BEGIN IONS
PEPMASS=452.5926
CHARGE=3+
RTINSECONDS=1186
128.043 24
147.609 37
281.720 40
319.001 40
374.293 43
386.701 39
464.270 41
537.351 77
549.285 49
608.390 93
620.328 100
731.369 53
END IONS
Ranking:
- ARPVLAQASSEVK	very likely
Modified residues: none
Formula: C58H102N18O19
Intensity explained: 58%
Bonds covered: 4 of 12
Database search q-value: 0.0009
Protein match: Transport permease protein (FEAC_26420, A0A0D8FRM3)
Species: Ferrimicrobium acidiphilum
Ion assignments:
537.351	b5
549.285	y5
608.390	b6
620.328	y6
731.369	y7-NH3

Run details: Organism of origin: Ferrimicrobium acidiphilum DSM 19497. Conditions of this sample: strain: DSM 19497; material: cells. Protein digestion was performed with trypsin. How were the spectra acquired? On Orbitrap Fusion, using HCD.